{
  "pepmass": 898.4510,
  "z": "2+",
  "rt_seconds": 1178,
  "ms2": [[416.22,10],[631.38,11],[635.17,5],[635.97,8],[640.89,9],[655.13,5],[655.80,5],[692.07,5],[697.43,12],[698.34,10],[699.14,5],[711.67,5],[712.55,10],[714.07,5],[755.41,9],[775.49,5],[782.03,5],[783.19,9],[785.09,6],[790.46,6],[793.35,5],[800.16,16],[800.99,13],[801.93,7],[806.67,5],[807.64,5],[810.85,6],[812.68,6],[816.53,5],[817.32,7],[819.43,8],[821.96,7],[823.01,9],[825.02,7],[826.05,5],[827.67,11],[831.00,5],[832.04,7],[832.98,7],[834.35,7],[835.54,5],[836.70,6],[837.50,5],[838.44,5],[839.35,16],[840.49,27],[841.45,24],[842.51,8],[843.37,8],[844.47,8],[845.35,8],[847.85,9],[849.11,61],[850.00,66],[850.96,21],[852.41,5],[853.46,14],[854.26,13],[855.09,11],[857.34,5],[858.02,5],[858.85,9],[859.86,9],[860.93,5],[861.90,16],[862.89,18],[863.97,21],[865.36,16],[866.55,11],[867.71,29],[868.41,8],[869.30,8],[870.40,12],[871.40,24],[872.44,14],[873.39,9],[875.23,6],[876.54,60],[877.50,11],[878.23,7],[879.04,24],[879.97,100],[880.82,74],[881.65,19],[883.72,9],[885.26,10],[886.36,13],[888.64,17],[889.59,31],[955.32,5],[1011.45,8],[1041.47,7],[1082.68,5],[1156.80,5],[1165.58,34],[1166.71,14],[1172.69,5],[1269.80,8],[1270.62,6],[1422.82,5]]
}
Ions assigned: 755.41 [y7], 955.32 [y9], 1165.58 [y11], 847.85 [y16^2], 631.38 [b6], 1041.47 [b10], 889.59 [p-H2O^2], 1166.71 [y11+i]
Peptide call: TTTGNRPLAETTSGYAR (probable, 90%)
Modifications: none; Elemental formula: C74H122N24O28; Calculated monoisotopic mass: 1794.8860 Da; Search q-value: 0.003; Source protein: Uncharacterized protein (CHLRE_11g479250v5, A0A2K3D8J9); Protein positions: 59-75; Stretches of unproven order: T2-R6, P7-L8, A9-E10, T11-R17

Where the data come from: The sample material stems from Chlamydomonas reinhardtii. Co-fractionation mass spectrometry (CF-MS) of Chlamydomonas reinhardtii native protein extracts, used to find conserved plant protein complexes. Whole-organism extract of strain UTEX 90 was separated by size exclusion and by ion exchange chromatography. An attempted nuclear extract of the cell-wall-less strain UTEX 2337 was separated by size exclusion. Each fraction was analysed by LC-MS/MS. Recorded for this sample: run type: fraction series; material: whole cells; fraction: 50. Protein cleavage by trypsin. Peptides were fragmented with CID. Fragment masses are of low resolution, good to about 0.5 m/z.